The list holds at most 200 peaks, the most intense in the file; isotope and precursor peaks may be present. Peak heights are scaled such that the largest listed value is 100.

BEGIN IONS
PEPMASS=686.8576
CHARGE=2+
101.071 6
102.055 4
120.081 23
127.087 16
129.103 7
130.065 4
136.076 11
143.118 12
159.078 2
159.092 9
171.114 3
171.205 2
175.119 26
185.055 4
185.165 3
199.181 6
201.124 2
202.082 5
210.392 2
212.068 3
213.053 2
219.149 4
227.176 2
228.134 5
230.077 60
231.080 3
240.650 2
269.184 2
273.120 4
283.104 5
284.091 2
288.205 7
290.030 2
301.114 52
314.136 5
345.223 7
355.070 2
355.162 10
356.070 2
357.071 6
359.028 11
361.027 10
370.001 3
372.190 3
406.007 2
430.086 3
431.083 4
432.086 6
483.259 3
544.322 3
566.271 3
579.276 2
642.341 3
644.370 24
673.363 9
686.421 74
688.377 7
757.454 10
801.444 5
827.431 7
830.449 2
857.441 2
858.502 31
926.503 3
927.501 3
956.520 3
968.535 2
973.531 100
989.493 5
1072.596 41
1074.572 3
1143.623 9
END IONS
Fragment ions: 175.119 [y(1)], 288.205 [y(2)], 644.370 [y(5)], 757.454 [y(6)], 858.502 [y(7)], 973.531 [y(8)], 1072.596 [y(9)], 1143.623 [y(10)], 230.077 [b(2)], 301.114 [b(3)], 212.068 [b(2)-H2O], 213.053 [b(2)-NH3], 283.104 [b(3)-H2O], 284.091 [b(3)-NH3], 202.082 [a(2)], 273.120 [a(3)], 143.118 [internal-AV-CO], 171.114 [internal-AV], 199.181 [internal-LL-CO], 227.176 [internal-LL], 231.080 [b(2) 13C]
Proposed sequence: DNAVDTLD[Carbamidomethyl]ALLR, probability 70%
Precursor neutral mass: 1371.701 Da

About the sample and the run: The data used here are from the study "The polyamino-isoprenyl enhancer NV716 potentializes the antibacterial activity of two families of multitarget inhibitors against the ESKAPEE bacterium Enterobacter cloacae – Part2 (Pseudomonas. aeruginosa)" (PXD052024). This one is from Pseudomonas aeruginosa BWHPSA046. Proteolysis was carried out with trypsin. The instrument used was Q Exactive Plus. These are deconvoluted peaks, so an ion of higher charge, the precursor included, can appear at its 1+ m/z.